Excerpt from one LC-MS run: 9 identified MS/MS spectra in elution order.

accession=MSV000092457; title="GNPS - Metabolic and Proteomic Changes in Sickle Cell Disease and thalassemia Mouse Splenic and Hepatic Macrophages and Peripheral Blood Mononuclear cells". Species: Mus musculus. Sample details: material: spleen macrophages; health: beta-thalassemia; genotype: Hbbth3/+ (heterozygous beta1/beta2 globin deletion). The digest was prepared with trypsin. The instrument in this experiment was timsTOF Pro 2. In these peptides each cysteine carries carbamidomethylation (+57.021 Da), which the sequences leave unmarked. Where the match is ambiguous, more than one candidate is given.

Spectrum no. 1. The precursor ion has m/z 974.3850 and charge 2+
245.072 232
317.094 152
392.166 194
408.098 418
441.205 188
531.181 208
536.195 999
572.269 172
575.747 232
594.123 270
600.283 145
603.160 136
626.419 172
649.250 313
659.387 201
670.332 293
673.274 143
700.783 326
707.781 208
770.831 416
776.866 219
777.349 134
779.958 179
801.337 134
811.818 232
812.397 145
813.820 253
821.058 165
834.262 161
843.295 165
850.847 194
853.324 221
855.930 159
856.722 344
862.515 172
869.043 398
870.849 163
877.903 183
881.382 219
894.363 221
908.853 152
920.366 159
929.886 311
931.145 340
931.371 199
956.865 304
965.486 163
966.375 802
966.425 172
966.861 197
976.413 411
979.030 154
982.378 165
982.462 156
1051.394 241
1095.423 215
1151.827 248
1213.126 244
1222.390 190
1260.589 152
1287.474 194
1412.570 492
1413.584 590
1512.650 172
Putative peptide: CSCKPGYEGSACQCQR
Match probability: 90%
Runners-up: nothing close
Formula: C74H118N26O28S4; Calculated monoisotopic mass: 1946.7492 Da; Intensity explained: 32%; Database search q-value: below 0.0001; Taxon: Mus musculus; Precursor neutral mass: 1946.755 Da
Peak annotations:
m/z 408.098: b3+
m/z 536.195: b4+
m/z 649.250: y11-H2O++
m/z 770.831: y13++
m/z 850.847: y14++
m/z 853.324: b7+
m/z 894.363: y15++
m/z 966.375: y8+
m/z 982.378: b8+
m/z 1095.423: y9+
m/z 1412.570: y12+
m/z 1413.584: y12+ iso1

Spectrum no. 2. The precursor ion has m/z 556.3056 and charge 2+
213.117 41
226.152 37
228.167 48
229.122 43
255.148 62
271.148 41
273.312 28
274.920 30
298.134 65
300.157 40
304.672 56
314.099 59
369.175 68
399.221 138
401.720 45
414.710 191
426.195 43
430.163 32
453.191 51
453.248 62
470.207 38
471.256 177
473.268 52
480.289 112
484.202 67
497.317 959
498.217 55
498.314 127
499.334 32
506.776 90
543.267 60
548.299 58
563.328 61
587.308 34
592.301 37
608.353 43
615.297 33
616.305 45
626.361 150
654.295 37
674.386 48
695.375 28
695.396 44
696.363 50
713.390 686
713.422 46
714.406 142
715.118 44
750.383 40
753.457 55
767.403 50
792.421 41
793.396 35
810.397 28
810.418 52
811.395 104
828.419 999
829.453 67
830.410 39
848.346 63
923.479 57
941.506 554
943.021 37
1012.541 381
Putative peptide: VALDSEPKPR
Match probability: 99%
Runners-up: nothing close
Formula: C48H82N14O16; Calculated monoisotopic mass: 1110.6033 Da; Intensity explained: 69%; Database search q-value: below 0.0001; Taxon: Mus musculus; Precursor neutral mass: 1110.597 Da
Peak annotations:
m/z 226.152: int(PK)
m/z 255.148: y2-NH3+
m/z 300.157: int(ALD)
m/z 399.221: b4+
m/z 414.710: y7++
m/z 471.256: y8++
m/z 480.289: y4-NH3+
m/z 497.317: y4+
m/z 506.776: y9++
m/z 608.353: y5-H2O+
m/z 615.297: b6+
m/z 626.361: y5+
m/z 695.375: y6-H2O+
m/z 696.363: y6-NH3+
m/z 713.390: y6+
m/z 810.418: y7-H2O+
m/z 811.395: y7-NH3+
m/z 828.419: y7+
m/z 923.479: y8-H2O+
m/z 941.506: y8+
m/z 1012.541: y9+

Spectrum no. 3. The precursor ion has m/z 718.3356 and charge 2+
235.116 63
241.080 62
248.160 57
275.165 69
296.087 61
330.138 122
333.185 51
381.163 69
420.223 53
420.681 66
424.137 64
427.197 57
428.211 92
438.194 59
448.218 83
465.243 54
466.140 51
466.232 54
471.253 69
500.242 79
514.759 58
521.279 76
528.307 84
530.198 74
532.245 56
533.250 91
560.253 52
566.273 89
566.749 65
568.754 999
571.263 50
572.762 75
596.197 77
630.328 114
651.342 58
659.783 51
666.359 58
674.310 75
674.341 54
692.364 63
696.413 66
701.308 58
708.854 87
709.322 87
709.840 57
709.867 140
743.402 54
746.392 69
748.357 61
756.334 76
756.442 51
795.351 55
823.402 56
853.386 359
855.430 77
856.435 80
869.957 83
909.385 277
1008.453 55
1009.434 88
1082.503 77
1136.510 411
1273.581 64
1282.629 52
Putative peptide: WLPGEPSHENNR
Match probability: 90%
Runners-up: nothing close
Formula: C62H90N20O20; Calculated monoisotopic mass: 1434.6640 Da; Intensity explained: 32%; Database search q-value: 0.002; Taxon: Mus musculus; Precursor neutral mass: 1434.657 Da
Peak annotations:
m/z 427.197: y7++
m/z 532.245: y4+
m/z 568.754: y10++
m/z 756.334: y6+
m/z 853.386: y7+
m/z 1136.510: y10+

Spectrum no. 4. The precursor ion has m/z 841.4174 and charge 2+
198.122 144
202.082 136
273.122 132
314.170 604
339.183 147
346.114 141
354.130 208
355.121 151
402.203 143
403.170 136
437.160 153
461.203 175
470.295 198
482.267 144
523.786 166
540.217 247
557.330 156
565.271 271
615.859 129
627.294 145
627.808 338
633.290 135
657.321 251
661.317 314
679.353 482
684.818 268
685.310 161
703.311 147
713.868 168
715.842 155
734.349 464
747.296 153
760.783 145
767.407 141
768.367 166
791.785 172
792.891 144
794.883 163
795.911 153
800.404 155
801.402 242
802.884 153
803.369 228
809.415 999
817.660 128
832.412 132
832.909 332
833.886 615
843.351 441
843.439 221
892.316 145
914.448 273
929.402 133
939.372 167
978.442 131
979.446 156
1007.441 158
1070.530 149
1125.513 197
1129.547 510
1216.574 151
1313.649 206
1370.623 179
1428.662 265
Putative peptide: TLVDKFNQGM[Oxidation]ANTAR
Match probability: 90%
Runners-up: nothing close
Formula: C70H116N22O24S; Calculated monoisotopic mass: 1680.8254 Da; Intensity explained: 27%; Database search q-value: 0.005; Taxon: Mus musculus; Precursor neutral mass: 1680.820 Da
Peak annotations:
m/z 557.330: b5+
m/z 661.317: y6-H2O+
m/z 684.818: y12++
m/z 734.349: y13++
m/z 800.404: y8-CH4SO+
m/z 801.402: b7-NH3+
m/z 809.415: precursor-CH4SO++
m/z 832.412: precursor-H2O++
m/z 832.909: precursor-NH3++
m/z 914.448: y9-CH4SO+
m/z 978.442: y9+
m/z 979.446: y9+ iso1
m/z 1125.513: y10+

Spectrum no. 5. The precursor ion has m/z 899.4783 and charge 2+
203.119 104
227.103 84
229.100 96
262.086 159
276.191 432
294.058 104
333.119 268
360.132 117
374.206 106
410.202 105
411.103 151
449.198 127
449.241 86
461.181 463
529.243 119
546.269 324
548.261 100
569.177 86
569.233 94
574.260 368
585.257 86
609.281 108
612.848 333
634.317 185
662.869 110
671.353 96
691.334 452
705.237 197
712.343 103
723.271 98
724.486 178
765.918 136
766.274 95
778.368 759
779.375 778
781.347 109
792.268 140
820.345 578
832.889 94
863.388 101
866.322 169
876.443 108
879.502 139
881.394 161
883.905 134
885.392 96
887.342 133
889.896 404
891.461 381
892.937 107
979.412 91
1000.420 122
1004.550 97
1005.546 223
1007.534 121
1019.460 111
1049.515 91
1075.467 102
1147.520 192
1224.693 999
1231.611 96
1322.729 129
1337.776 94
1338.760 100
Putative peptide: TCAQLPPCFPIKIPR
Match probability: 90%
Runners-up: nothing close
Formula: C81H132N22O20S2; Calculated monoisotopic mass: 1796.9430 Da; Intensity explained: 26%; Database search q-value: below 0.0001; Taxon: Mus musculus; Precursor neutral mass: 1796.942 Da
Peak annotations:
m/z 262.086: b2+
m/z 333.119: b3+
m/z 360.132: int(CAQ)
m/z 461.181: b4+
m/z 546.269: a5+
m/z 574.260: b5+
m/z 612.848: y10++
m/z 712.343: int(PPCFPI)
m/z 1075.467: b9+
m/z 1224.693: y10+
m/z 1337.776: y11+

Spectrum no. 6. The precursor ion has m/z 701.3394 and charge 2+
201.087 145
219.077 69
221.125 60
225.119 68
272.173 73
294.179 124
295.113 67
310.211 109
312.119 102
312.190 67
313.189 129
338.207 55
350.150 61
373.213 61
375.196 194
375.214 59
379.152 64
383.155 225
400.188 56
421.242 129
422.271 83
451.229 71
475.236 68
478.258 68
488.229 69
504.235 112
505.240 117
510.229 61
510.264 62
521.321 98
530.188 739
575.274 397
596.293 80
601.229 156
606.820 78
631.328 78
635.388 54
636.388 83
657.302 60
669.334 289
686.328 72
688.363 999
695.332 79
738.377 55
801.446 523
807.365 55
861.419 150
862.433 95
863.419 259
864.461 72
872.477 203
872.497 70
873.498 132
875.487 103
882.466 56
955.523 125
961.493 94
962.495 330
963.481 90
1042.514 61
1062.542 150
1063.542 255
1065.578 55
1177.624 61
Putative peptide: [Gln->pyro-Glu]-QAEAM[Oxidation]ALLAEAER
Match probability: 99%
Runners-up: nothing close
Formula: C58H96N16O22S; Calculated monoisotopic mass: 1400.6606 Da; Intensity explained: 49%; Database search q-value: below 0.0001; Taxon: Mus musculus; Precursor neutral mass: 1400.664 Da
Peak annotations:
m/z 201.087: int(AE)
m/z 312.119: b3+
m/z 375.196: y3+
m/z 383.155: b4+
m/z 504.235: y4+
m/z 510.264: y9++
m/z 530.188: b5+
m/z 575.274: y5+
m/z 601.229: b6+
m/z 669.334: precursor-CH4SO++
m/z 688.363: y6+
m/z 801.446: y7+
m/z 872.477: y8+
m/z 955.523: y9-CH4SO+
m/z 963.481: b10-CH4SO+

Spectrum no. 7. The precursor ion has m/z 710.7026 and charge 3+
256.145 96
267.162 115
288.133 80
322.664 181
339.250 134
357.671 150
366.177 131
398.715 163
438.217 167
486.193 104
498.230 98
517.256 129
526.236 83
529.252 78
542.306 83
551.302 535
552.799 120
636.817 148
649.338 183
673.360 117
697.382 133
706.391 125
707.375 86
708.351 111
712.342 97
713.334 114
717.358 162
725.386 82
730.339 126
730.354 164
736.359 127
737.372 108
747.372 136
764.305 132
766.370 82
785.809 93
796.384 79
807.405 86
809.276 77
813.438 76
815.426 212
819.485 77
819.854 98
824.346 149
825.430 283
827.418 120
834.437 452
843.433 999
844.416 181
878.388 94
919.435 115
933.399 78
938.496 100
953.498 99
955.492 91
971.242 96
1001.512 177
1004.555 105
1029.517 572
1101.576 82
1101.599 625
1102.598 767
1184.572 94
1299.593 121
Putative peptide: HGVSYVSLWPGLVQTEMVK
Match probability: 90%
Runners-up: nothing close
Formula: C98H152N24O27S; Calculated monoisotopic mass: 2129.0979 Da; Intensity explained: 45%; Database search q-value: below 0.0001; Taxon: Mus musculus; Precursor neutral mass: 2129.086 Da
Peak annotations:
m/z 526.236: b5-H2O+
m/z 542.306: y10-H2O++
m/z 551.302: y10++
m/z 712.342: b7-H2O+
m/z 717.358: y6-H2O+
m/z 730.354: b7+
m/z 825.430: b8-H2O+
m/z 834.437: y7+
m/z 843.433: b8+
m/z 1004.555: y9+
m/z 1029.517: b9+
m/z 1101.599: y10+
m/z 1102.598: y10+ iso1

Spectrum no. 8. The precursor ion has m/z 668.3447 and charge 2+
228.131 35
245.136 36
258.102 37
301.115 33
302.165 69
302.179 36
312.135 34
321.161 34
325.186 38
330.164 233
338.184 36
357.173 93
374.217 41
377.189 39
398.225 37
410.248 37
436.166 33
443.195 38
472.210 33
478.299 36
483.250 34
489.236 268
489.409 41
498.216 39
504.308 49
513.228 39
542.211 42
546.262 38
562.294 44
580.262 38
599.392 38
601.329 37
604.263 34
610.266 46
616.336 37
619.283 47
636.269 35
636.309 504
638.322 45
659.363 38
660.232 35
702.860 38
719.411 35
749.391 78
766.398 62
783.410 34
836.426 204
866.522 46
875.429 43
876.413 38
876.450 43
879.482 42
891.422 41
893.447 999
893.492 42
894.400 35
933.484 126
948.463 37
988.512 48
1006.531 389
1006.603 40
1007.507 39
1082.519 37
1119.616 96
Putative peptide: TDLLGSIFGQER
Match probability: 99%
Runners-up: nothing close
Formula: C58H94N16O20; Calculated monoisotopic mass: 1334.6830 Da; Intensity explained: 58%; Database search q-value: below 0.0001; Taxon: Mus musculus; Precursor neutral mass: 1334.675 Da
Peak annotations:
m/z 330.164: b3+
m/z 472.210: y4-NH3+
m/z 489.236: y4+
m/z 619.283: y5-NH3+
m/z 636.309: y5+
m/z 749.391: y6+
m/z 836.426: y7+
m/z 875.429: y8-H2O+
m/z 876.413: y8-NH3+
m/z 893.447: y8+
m/z 988.512: y9-H2O+
m/z 1006.531: y9+
m/z 1119.616: y10+

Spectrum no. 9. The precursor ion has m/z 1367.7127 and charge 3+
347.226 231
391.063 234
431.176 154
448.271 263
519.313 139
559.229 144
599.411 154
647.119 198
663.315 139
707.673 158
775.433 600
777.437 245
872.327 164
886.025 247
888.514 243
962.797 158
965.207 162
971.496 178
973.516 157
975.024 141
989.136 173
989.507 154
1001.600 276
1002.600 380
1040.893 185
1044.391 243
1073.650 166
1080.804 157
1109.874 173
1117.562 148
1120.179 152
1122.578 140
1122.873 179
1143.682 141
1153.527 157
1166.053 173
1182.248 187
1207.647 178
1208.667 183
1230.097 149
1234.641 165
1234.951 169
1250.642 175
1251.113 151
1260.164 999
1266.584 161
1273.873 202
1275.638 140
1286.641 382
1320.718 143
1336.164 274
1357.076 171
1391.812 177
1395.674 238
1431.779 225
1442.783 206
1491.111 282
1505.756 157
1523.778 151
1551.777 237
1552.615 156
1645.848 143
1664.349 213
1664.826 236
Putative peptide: TGVACSVSQAQKDELILEGNDIELVSNSAALIQQATTVK
Match probability: 90%
Runners-up: nothing close
Formula: C173H294N48O64S; Calculated monoisotopic mass: 4100.0947 Da; Intensity explained: 20%; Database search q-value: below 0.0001; Precursor neutral mass: 4100.116 Da
Peak annotations:
m/z 347.226: y3+
m/z 448.271: y4+
m/z 519.313: y5+
m/z 775.433: y7+
m/z 888.514: y8+
m/z 1001.600: y9+
m/z 1143.682: y11+
m/z 1207.647: y23++
m/z 1320.718: y25++
m/z 1431.779: y14+
m/z 1442.783: y27++